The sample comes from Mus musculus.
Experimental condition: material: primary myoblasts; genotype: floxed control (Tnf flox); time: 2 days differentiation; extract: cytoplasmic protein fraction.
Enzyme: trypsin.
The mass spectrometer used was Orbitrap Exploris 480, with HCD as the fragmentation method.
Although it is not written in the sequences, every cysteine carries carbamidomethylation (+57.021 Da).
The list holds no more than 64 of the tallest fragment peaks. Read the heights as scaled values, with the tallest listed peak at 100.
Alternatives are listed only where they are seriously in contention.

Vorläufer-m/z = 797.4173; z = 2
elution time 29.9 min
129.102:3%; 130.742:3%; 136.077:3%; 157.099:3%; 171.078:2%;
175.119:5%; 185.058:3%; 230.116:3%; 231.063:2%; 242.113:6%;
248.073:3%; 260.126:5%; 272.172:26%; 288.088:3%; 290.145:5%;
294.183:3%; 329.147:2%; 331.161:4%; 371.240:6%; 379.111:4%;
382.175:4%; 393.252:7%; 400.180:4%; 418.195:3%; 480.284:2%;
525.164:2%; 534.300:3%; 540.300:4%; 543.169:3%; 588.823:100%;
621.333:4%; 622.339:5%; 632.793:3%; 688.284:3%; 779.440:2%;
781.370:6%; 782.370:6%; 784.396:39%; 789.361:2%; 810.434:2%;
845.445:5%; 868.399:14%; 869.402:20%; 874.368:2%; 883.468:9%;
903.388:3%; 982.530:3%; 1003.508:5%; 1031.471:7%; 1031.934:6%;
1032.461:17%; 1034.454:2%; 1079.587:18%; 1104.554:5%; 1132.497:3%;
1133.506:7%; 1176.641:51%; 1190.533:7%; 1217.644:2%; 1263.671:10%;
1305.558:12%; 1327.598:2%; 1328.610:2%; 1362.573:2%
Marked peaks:
mz,ion
175.12,y1 +R
272.17,y2 +P
784.40,y7
883.47,y8 +V
982.53,y9 +V
1079.59,y10 +P
540.30,y10 2+
1176.64,y11 +P
588.82,y11 2+
1263.67,y12 +S
260.13,b3 +TSA
331.16,b4 +A
418.20,b5 +S
810.43,b9
171.08,b2-H2O
242.11,b3-H2O
400.18,b5-H2O
230.12,int. SAA
294.18,int. PPV
329.15,int. AEQ
393.25,int. PPVV
480.28,int. PVVPS
Putative peptide: TSAASPPVVPSAEQPR
Certainty: firm, 99%
Monoisotopic mass: 1592.8158 Da
Mass error: +2.6 ppm
Matched intensity: 60%
Cleavages seen: 9 of 15
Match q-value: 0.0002
Protein match: Protein phosphatase inhibitor 2 (Ppp1r2, Q9DCL8)
Protein positions: 19-34
Measured neutral mass: 1592.820 Da